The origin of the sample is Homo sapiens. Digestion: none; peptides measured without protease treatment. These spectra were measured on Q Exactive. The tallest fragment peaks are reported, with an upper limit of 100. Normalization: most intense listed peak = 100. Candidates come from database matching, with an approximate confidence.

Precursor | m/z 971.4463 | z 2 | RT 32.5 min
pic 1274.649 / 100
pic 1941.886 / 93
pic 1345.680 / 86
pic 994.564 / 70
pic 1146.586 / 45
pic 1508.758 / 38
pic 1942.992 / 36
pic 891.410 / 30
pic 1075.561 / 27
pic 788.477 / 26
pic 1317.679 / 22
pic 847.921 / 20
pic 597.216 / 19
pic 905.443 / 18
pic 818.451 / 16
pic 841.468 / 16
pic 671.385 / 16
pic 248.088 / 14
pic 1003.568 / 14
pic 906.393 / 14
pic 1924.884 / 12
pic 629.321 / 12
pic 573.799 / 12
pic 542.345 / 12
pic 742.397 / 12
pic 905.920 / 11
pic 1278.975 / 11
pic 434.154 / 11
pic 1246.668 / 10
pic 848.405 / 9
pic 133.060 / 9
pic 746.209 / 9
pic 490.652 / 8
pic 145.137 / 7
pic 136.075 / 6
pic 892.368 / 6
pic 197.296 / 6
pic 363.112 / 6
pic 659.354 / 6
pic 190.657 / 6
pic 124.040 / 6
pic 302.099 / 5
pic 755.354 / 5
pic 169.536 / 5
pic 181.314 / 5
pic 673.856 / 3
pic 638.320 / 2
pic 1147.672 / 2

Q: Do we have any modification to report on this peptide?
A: Nope.

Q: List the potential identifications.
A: SKRAVEFQEAQAYADDN (0.99)

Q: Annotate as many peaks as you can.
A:
1274.649  b11
1941.886  parent
1345.680  b12
1146.586  b10
1508.758  b13
1075.561  b9
847.921  b15^2
597.216  y5
818.451  b7
671.385  b6
248.088  y2
629.321  b11-NH3^2
573.799  b10^2
542.345  b5
434.154  y4
133.060  y1
136.075  imm Y
363.112  y3
302.099  int ADD

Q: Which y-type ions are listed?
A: y1, y2, y3, y4 and y5.